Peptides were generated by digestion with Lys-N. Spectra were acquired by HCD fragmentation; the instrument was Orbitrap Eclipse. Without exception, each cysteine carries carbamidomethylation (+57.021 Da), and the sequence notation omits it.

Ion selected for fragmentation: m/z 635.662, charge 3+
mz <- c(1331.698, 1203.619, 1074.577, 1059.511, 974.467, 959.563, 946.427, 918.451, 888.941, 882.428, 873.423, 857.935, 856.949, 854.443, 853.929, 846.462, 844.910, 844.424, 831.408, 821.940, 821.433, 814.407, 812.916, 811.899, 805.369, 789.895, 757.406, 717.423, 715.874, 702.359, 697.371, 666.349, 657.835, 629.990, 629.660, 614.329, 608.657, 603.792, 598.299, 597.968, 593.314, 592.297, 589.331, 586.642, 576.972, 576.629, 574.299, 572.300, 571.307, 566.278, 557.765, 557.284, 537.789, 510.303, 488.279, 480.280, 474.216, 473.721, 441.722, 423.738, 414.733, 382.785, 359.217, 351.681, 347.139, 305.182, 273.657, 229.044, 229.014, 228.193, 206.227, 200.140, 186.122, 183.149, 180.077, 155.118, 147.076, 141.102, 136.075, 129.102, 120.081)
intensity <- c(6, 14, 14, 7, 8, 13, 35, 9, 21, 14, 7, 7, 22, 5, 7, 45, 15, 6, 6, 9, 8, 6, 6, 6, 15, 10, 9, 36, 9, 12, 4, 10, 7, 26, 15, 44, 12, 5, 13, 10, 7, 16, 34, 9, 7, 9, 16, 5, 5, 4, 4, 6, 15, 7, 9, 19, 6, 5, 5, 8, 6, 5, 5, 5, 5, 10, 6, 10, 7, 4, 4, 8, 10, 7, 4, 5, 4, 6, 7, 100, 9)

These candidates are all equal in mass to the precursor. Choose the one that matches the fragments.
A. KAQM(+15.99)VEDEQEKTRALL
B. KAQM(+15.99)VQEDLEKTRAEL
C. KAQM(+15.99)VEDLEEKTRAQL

Option B, KAQM(+15.99)VQEDLEKTRAEL. Tally of matched b and y ions: 7 for A, 23 for B and 6 for C.

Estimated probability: 0.99
Marked peaks: y4 at 488.279 | y5 at 589.331 | y6 at 717.423 | y6++ at 359.217 | y7 at 846.462 | y7++ at 423.738 | y8 at 959.563 | y8++ at 480.280 | y9 at 1074.577 | y9++ at 537.789 | y10 at 1203.619 | y11 at 1331.698 | y11++ at 666.349 | y12++ at 715.874 | y15++ at 888.941 | b2 at 200.140 | b5 at 574.299 | b6 at 702.359 | b6++ at 351.681 | b7 at 831.408 | b8 at 946.427 | b8++ at 473.721 | b9 at 1059.511 | y5-NH3 at 572.300 | y7-H2O++ at 414.733 | y10-H2O++ at 593.314 | y11-NH3++ at 657.835 | y14-H2O++ at 844.424 | y14-NH3++ at 844.910 | b5-CH4SO at 510.303 | b5-NH3 at 557.284 | b8-CH4SO at 882.428 | b14-NH3++ at 814.407 | p-CH4SO+++ at 614.329 | p-H2O+++ at 629.660 | p-NH3+++ at 629.990 | int AQM(+15.99) at 347.139